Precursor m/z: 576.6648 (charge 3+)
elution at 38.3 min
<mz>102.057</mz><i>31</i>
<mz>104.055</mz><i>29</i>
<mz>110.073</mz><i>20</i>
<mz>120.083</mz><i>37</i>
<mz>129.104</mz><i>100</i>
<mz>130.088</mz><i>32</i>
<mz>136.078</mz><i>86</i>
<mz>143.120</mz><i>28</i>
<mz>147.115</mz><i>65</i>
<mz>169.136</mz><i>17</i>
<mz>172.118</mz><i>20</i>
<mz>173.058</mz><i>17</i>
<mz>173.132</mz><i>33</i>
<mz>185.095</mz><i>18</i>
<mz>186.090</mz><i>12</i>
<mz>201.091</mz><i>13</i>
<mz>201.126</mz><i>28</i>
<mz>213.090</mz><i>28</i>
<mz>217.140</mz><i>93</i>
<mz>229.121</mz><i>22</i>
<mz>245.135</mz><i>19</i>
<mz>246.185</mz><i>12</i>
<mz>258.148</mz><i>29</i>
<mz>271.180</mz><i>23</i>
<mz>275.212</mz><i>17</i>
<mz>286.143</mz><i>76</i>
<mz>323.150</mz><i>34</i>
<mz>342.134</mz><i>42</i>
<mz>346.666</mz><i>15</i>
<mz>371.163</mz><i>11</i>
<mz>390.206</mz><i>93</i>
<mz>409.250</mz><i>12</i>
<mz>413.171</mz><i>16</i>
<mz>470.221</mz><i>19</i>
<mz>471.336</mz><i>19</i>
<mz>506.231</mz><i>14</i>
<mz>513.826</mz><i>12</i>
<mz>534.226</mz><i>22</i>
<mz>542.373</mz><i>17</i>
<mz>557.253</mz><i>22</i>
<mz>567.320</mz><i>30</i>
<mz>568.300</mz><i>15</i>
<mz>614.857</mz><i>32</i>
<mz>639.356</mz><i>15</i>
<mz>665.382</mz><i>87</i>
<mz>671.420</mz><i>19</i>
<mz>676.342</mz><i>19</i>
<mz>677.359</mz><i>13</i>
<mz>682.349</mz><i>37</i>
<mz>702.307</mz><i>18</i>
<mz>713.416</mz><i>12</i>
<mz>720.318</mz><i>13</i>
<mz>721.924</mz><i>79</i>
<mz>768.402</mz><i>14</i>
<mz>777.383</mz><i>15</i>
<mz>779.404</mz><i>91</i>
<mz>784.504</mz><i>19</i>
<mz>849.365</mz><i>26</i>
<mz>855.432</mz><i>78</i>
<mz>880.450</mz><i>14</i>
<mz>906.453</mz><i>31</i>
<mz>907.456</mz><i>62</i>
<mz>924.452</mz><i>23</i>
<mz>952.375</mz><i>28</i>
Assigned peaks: 102.057 immonium E | 129.104 y1-H2O | 130.088 y1-NH3 | 147.115 y1 | 173.058 b2 | 258.148 a3 | 275.212 y2 | 286.143 b3 | 471.336 y4 | 513.826 y9²⁺ | 542.373 y5 | 614.857 y11²⁺ | 665.382 y12²⁺ | 671.420 y6 | 713.416 y13-NH3²⁺ | 721.924 y13²⁺ | 784.504 y7
Peptide call: DGLLTSDNKIEAPVKK, almost certain
Molecular formula: C75H130N20O26
Theoretical neutral mass: 1726.9465 Da
Explained intensity: 32%
Backbone bonds with an ion: 11 of 15
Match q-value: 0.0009
Taxon: Carnobacterium maltaromaticum
Probably mixed in: ANHFSYETPDSAYVK, charge 3, m/z 576.94; its peaks: 186.090 b2 | 246.185 y2 | 323.150 b3 | 409.250 y3 | 470.221 b4 | 557.253 b5 | 567.320 y5 | 682.349 y6 | 720.318 b6 | 779.404 y7 | 849.365 b7 | 880.450 y8

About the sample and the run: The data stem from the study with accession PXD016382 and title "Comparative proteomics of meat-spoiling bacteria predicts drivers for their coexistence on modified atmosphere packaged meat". The sample: material: bacterial cells; medium: meat simulation medium; time: exponential growth phase. The protease here was trypsin. Instrument: Q Exactive HF-X; fragmentation: HCD.